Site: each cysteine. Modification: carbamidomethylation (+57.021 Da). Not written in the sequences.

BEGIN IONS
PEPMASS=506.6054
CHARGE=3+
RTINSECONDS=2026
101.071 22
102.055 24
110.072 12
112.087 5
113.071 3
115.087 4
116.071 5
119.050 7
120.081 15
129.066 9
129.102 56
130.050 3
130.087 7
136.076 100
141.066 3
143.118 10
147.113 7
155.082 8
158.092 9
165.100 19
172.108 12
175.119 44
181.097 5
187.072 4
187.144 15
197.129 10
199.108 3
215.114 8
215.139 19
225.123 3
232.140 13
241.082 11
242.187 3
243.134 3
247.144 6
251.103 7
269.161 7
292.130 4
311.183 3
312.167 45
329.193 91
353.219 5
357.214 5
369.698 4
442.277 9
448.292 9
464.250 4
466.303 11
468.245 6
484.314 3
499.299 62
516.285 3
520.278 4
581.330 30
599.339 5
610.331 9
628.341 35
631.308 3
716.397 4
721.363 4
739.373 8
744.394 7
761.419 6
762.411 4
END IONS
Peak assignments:
175.12,y1
232.14,y2
329.19,y3
165.10,y3++
442.28,y4
499.30,y5
628.34,y6
243.13,b2
484.31,b4
599.34,b5
762.41,b6
158.09,y1-NH3
215.11,y2-NH3
311.18,y3-H2O
312.17,y3-NH3
610.33,y6-H2O
739.37,y7-NH3
369.70,y7-H2O++
225.12,b2-H2O
353.22,b3-H2O
466.30,b4-H2O
581.33,b5-H2O
744.39,b6-H2O
102.06,a1
215.14,a2
155.08,internal PG
187.07,internal EG
242.19,internal LK
292.13,internal YQ
357.21,internal KLD
520.28,internal KLDY
101.07,imm. Q
112.09,imm. R-NH3
136.08,imm. Y
Candidate: ELKLDYQEGLPGR
Assignment confidence: near certain
Modified residues: none; Chemical formula: C67H108N18O22; Bond coverage: 10 of 12; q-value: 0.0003; Source protein: Inter-alpha-trypsin inhibitor heavy chain 4 (ITIH4, A0A3Q2H3F6); Protein positions: 963-975; Observed mass: 1516.794 Da

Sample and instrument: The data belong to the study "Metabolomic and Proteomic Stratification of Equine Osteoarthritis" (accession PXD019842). Biological source: Equus caballus. Experimental condition: material: synovial fluid; extract: native (no depletion). Proteins were subjected to digestion with trypsin. Run on Q Exactive.